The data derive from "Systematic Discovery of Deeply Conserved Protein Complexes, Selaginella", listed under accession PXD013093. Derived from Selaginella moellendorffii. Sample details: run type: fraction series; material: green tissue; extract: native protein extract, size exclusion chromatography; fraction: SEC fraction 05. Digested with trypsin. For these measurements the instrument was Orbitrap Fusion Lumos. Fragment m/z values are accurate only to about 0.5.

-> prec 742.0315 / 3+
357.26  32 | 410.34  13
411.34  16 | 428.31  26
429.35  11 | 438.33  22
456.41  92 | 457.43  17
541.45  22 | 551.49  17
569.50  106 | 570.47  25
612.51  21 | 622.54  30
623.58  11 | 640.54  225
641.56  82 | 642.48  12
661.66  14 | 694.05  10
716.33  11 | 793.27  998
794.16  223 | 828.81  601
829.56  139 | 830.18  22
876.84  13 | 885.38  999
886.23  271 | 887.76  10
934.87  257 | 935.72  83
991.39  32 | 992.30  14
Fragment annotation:
mz,ion
885.38,y15++
793.27,y13++
828.81,y14++
934.87,y16++
640.54,b7+
569.50,b6+
456.41,b5+
641.56,b7+ isotope
991.39,y17++
357.26,b4+
622.54,b7-H2O+
428.31,a5+
570.47,b6+ isotope
438.33,b5-H2O+
541.45,a6+
612.51,a7+
457.43,b5+ isotope
623.58,b7-H2O+ isotope
Assignment: GGELVLAPGNESNPHQQWYK
Conf.: strong
PTMs: none; Chemical formula: C99H146N28O31; Precursor mass error: +0.8 ppm; Intensity explained: 80%; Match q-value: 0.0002; Neutral mass: 2223.073 Da; Stretches of unproven order: G1-E3, P8-K20